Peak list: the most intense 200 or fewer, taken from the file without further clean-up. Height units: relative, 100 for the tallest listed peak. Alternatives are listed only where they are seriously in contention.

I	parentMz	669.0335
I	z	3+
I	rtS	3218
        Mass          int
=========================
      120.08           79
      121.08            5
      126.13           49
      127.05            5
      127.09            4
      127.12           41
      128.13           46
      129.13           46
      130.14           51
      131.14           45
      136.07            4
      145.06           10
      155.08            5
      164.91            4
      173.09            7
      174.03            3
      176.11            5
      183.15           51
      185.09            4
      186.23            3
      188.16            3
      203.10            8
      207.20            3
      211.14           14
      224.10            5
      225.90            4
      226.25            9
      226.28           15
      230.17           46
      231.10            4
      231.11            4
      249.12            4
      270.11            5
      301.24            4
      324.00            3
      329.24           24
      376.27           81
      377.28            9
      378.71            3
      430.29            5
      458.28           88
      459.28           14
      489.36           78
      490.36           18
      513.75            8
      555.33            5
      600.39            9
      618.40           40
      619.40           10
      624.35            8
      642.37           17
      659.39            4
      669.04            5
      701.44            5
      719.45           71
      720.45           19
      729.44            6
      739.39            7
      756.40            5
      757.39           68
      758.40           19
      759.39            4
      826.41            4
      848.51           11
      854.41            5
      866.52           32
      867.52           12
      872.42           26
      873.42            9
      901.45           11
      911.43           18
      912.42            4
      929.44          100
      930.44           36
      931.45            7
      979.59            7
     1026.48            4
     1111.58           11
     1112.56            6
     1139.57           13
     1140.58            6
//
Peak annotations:
929.44: b(7)
458.28: b(2)
376.27: y(1)
120.08: Imm-F
489.36: y(2)
719.45: y(4)
757.39: b(5)
183.15: int(PL-28)
130.14: reporter
126.13: reporter
128.13: reporter
230.17: intact tag
129.13: reporter
131.14: reporter
127.12: reporter
618.40: y(3)
930.44: b(7) iso1
866.52: y(5)
872.42: b(6)
329.24: b(1)
758.40: b(5) iso1
720.45: y(4) iso1
490.36: y(2) iso1
911.43: b(7)-18
642.37: b(4)
459.28: b(2) iso1
211.14: int(PL)
1139.57: b(9)
867.52: y(5) iso1
848.51: y(5)-18
1111.58: a(9)
901.45: a(7)
619.40: y(3) iso1
377.28: y(1) iso1
600.39: y(3)-18
624.35: b(4)-18
203.10: int(TE-28)
931.45: b(7) iso2
739.39: b(5)-18
979.59: y(6)
1140.58: b(9) iso1
155.08: int(GP)
430.29: a(2)
121.08: Imm-F iso1
555.33: b(3)
854.41: b(6)-18
270.11: int(N[+0.9840]GP)
701.44: y(4)-18
231.11: int(FT-18)
301.24: a(1)
127.09: int(GP-28)
231.10: int(TE)
759.39: b(5) iso2
1026.48: b(8)
249.12: int(FT)
185.09: int(PS)
Candidate sequences:
- [+229.1629]-VEPSDN[+0.9840]GPLFTELK[+229.1629] | 99%
PTMs: a TMT 6/10/11-plex tag on the N-terminus, deamidation on N6 and a TMT 6/10/11-plex tag on K14; Molecular formula: C85[13C]8H147N17[15N]2O29; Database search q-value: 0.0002; Protein match: Serine/threonine-protein kinase VRK1 (VRK1, Q99986); Residues: 72-85; Taxon: Homo sapiens; Residues the ladder does not order: none

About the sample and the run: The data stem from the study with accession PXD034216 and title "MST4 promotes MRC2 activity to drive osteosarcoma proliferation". The sample was prepared from Homo sapiens. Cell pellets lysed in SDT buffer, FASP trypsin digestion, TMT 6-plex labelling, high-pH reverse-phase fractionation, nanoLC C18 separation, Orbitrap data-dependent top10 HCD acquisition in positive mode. Sample conditions: strain: SaOS-2; material: osteosarcoma cells; tmt mix: MST4 overexpression and empty vector control, three replicates each. For digestion, trypsin was used. Setup: Orbitrap Fusion, HCD.